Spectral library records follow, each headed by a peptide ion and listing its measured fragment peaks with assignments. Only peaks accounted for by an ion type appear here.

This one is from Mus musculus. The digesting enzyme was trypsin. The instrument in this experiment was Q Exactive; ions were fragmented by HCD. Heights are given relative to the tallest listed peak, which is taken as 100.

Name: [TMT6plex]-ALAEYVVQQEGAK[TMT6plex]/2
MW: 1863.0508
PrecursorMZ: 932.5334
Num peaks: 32
136.076 9 imm. Y
230.170 100 tag ion
273.212 19 a1
301.207 42 b1
359.249 1 y1-NH3
376.275 43 y1
386.296 8 a2
414.291 31 b2
447.312 15 y2
457.333 3 a3
485.328 23 b3
504.334 26 y3
586.376 6 a4
614.370 39 b4
633.376 10 y4
743.423 3 y5-H2O
744.407 6 y5-NH3
749.439 6 a5
761.434 5 y5
777.433 25 b5
848.512 3 a6
871.484 4 y6-H2O
872.468 7 y6-NH3
876.502 21 b6
889.493 8 y6
975.570 7 b7
988.560 9 y7
1087.640 4 y8
1103.627 3 b8
1250.691 3 y9
1361.724 1 y10-H2O
1450.771 2 y11
ID confidence: 99%

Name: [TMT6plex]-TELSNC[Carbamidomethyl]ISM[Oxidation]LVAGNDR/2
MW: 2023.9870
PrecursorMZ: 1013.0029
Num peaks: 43
102.055 3 imm. E
112.087 9 imm. R-NH3
158.092 9 y1-NH3
175.119 66 y1
230.170 100 tag ion
273.120 5 y2-NH3
290.146 7 y2
303.223 17 a1
331.218 30 b1
358.135 3 internal AGND
387.162 7 y3-NH3
432.266 15 a2
442.251 3 b2-H2O
460.261 76 b2
461.213 9 y4
515.223 9 y5-NH3
532.248 18 y5
545.349 9 a3
573.344 21 b3
631.316 9 y6
632.382 4 a4
642.366 3 b4-H2O
660.378 17 b4
744.401 7 y7
746.423 3 a5
774.421 10 b5
827.437 7 y8-CH4SO
828.438 7 y8-CH4SO iso1
906.454 9 a6
914.471 19 y9-CH4SO
934.448 17 b6
981.002 50 precursor-CH4SO 2+
981.504 98 precursor-CH4SO 2+ iso1
1027.550 6 y10-CH4SO
1047.540 9 b7
1134.568 5 b8
1217.604 7 b9-CH4SO
1301.630 3 y12-CH4SO
1330.683 6 b10-CH4SO
1388.654 7 y13-CH4SO
1501.737 7 y14-CH4SO
1502.742 9 y14-CH4SO iso1
1630.781 3 y15-CH4SO
ID confidence: 99%

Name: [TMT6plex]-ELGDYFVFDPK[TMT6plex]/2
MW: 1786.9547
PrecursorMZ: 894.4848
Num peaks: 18
120.081 2 imm. F
136.076 1 imm. Y
230.170 39 tag ion
331.218 9 a1
359.213 18 b1
376.276 14 y1
444.302 2 a2
455.318 2 y2-H2O
472.297 5 b2
473.329 100 y2
529.318 4 b3
644.345 32 b4
779.413 2 a5
807.408 10 b5
926.483 4 a6
954.478 9 b6
1053.547 4 b7
1315.642 6 b9
ID confidence: 99%

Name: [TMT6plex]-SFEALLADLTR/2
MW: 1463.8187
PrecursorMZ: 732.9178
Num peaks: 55
112.087 6 imm. R-NH3
120.081 5 imm. F
157.109 3 y1-H2O
157.133 2 internal AL-CO
158.093 17 y1-NH3
175.119 70 y1
185.129 3 internal AL
187.144 3 internal LT-CO
199.180 2 internal LL-CO
201.087 2 internal EA
201.124 4 internal DL-CO
215.139 7 internal LT
227.176 1 internal LL
229.118 2 internal DL
230.171 57 tag ion
259.140 16 y2-NH3
276.167 8 y2
277.119 3 internal FE
289.208 13 a1
298.213 2 internal ALL
300.156 11 internal LAD
312.155 2 internal DLT-H2O
317.203 34 b1
330.165 2 internal DLT
348.156 5 internal FEA
371.240 6 y3-H2O
372.225 8 y3-NH3
389.251 100 y3
401.203 2 internal ADLT
413.240 3 internal LLAD
436.276 12 a2
446.263 5 b2-H2O
464.272 15 b2
487.251 5 y4-NH3
504.279 7 y4
558.289 1 y5-NH3
565.319 12 a3
575.316 5 y5
593.314 44 b3
636.356 5 a4
664.351 60 b4
688.399 8 y6
723.914 3 precursor-H2O 2+
749.439 9 a5
759.424 2 b5-H2O
777.435 55 b5
801.485 7 y7
862.526 3 a6
872.521 18 y8
890.519 19 b6
961.556 8 b7
1001.564 5 y9
1076.584 28 b8
1148.632 9 y10
1189.671 2 b9
ID confidence: 99%

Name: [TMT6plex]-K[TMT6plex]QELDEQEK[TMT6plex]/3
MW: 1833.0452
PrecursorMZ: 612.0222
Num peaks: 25
102.055 14 imm. E
230.170 100 tag ion
294.217 8 b1 2+
358.247 9 b2 2+
376.275 58 y1
422.768 42 b3 2+
479.311 10 b4 2+
487.307 13 y2-H2O
505.318 22 y2
536.824 60 b5 2+
551.771 5 y7-NH3 2+
552.271 6 y7-NH3 2+ iso1
587.429 8 b1
601.346 10 b6 2+
606.016 7 precursor-H2O 3+
633.376 14 y3
665.371 5 b7 2+
665.875 5 b7 2+ iso1
729.893 5 b8 2+
744.409 7 y4-H2O
762.420 19 y4
844.524 5 b3
877.448 10 y5
990.529 6 y6
1072.640 6 b5
ID confidence: 99%